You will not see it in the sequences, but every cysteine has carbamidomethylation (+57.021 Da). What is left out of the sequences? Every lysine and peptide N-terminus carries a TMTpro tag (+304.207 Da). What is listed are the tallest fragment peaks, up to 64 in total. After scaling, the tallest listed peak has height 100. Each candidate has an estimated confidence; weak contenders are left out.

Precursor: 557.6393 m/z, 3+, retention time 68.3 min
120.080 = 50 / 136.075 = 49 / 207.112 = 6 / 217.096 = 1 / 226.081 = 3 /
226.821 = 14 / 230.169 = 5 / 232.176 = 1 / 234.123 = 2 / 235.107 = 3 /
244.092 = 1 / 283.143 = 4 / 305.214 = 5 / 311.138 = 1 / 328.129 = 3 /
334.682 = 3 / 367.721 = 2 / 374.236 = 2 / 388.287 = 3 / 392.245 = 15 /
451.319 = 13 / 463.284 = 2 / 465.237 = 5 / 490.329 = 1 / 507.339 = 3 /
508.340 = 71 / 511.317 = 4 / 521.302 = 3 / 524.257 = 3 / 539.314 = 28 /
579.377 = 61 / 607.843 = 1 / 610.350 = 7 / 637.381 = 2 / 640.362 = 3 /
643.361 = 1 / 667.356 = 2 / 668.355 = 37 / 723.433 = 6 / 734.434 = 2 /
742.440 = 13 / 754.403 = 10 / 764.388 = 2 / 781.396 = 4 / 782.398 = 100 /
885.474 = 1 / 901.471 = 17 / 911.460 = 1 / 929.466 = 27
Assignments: 120.080: imm. F, 136.075: imm. Y, 207.112: int. YA-CO, 226.081: int. EN-H2O, 235.107: int. YA, 244.092: int. EN, 283.143: int. FY-CO, 305.214: intact tag, 311.138: int. FY, 392.245: b1, 451.319: y1, 490.329: y2-H2O, 508.340: y2, 511.317: a2, 521.302: b2-H2O, 539.314: b2, 579.377: y3, 640.362: a3, 668.355: b3, 742.440: y4, 754.403: a4, 764.388: b4-H2O, 782.398: b4, 901.471: a5, 911.460: b5-H2O, 929.466: b5
What it could be: {"SFENFYAGK": 0.99}
Modifications: only the fixed ones
Molecular formula: C66[13C]14H117N13[15N]4O21
Share of listed intensity explained: 88%
Bonds covered: 8 of 8
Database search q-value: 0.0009
Source protein: Lipoate-protein ligase A (lplA, P60809)
Protein positions: 207-215
Residues the ladder does not order: none
Likely interfering peptide: GTFLVNPEGK, 3+, precursor 557.33. Ions: 463.284: b2, 610.350: b3, 637.381: y3, 723.433: b4, 734.434: y4

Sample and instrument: Sample source (organism): Bdellovibrio bacteriovorus HD100. The enzyme used for digestion was trypsin. Spectrometer: Orbitrap Fusion Lumos.